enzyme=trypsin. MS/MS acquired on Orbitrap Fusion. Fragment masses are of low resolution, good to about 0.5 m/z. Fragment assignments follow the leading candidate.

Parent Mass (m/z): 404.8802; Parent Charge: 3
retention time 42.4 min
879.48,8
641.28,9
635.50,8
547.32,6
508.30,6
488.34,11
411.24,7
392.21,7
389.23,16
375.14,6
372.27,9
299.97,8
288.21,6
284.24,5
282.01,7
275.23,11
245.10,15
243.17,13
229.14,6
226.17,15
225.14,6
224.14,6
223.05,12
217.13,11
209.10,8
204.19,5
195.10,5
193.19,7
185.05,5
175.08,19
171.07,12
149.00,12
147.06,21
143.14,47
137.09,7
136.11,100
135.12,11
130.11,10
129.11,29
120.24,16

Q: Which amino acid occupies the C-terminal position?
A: Lysine (K).

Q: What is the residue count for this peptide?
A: The peptide is 10 residues long.

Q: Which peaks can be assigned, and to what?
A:
y(1) +K: 147.06
y(2) +K: 275.23
y(3) +N: 389.23
y(3)++: 195.10
y(4) +V: 488.34
y(5) +F: 635.50
y(7) +DE: 879.48
b(4)++: 225.14
y(1)-H2O: 129.11
y(3)-NH3: 372.27
a(2): 193.19
imm F: 120.24
imm Y: 136.11

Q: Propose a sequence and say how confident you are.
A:
* YGIDEFVNKK [99%]

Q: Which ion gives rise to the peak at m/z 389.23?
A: The ion observed at m/z 389.23 is y(3). It represents the last 3 residues (NKK), charge 1+.

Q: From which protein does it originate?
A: [NADP+] succinate-semialdehyde dehydrogenase (MSMEG_6452, A0R678), residues 435 to 444 (shared; other genes: 1).

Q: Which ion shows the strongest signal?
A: For m/z 136.11, the assignment is imm Y: the immonium ion of tyrosine.